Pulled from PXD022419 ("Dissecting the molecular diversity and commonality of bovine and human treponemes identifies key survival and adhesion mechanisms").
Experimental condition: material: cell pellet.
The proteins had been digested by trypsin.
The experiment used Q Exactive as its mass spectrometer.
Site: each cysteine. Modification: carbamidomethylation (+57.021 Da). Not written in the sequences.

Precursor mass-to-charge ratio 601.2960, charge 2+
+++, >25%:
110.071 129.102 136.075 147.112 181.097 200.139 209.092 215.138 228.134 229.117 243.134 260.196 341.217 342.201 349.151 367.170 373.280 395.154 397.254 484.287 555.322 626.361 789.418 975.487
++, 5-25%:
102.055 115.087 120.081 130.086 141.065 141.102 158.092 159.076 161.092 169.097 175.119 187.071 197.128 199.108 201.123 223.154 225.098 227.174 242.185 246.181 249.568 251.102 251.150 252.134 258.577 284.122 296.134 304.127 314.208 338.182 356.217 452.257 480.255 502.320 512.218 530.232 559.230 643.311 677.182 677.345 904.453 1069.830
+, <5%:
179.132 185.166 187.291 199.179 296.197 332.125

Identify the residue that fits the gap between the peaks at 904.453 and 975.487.
Spacing 71.034 -> alanine (A), residue mass 71.037.

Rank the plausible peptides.
EPADYAASHLK
Conf.: high

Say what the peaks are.
395.154 b4-H2O; 626.361 y6; 260.196 y2; 129.102 y1-H2O; 136.075 imm. Y; 147.112 y1; 110.071 imm. H; 209.092 b2-H2O; 555.322 y5; 789.418 y7; 975.487 y9; 367.170 int. AASH; 484.287 y4; 397.254 y3; 187.071 int. AD; 296.134 int. ASH; 199.108 a2; 251.150 int. HL; 130.086 y1-NH3; 141.065 int. AS-H2O; 225.098 int. SH; 159.076 int. AS; 904.453 y8; 242.185 y2-H2O; 223.154 int. HL-CO; 284.122 int. PAD; 169.097 int. PA; 141.102 int. PA-CO; 102.055 a1; 338.182 int. SHL

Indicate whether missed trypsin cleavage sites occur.
None were missed.